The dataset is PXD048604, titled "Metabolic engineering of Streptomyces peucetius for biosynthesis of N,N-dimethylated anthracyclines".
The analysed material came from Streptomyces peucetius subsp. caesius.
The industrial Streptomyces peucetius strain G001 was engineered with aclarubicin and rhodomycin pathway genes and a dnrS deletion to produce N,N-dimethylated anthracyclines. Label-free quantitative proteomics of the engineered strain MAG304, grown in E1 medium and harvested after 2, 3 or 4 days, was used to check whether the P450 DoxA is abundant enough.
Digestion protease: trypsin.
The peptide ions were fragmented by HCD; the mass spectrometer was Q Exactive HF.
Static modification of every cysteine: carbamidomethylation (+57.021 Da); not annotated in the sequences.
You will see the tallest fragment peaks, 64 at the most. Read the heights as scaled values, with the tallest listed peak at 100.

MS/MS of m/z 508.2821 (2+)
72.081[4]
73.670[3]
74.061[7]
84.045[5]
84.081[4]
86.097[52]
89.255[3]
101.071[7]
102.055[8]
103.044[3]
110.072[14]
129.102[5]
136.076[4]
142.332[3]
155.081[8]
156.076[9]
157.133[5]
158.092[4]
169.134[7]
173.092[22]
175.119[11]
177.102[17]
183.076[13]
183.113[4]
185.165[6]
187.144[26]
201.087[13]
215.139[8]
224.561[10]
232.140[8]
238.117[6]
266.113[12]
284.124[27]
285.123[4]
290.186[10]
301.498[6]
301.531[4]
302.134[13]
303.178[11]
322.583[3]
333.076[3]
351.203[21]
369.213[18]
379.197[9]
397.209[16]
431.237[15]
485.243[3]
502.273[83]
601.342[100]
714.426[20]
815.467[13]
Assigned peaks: 175.119: y1 | 232.140: y2 | 303.178: y3 | 431.237: y4 | 502.273: y5 | 601.342: y6 | 714.426: y7 | 815.467: y8 | 201.087: b2 | 302.134: b3 | 158.092: y1-NH3 | 485.243: y5-NH3 | 183.076: b2-H2O | 284.124: b3-H2O | 397.209: b4-H2O | 102.055: a1 | 173.092: a2 | 187.144: internal-TI-CO | 215.139: internal-TI | 72.081: immonium V | 74.061: immonium T | 84.045: immonium E-H2O | 86.097: immonium L/I | 101.071: immonium Q
First choice: EATIVAQAGR - firm
Modified residues: none
Calculated monoisotopic mass: 1014.5458 Da
Precursor mass error: +3.8 ppm
Intensity explained: 71%
Backbone bonds with an ion: 8 of 9
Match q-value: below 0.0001
Organism: Streptomyces peucetius
Measured neutral mass: 1014.550 Da
Order not fixed by the main ion series: E1-A2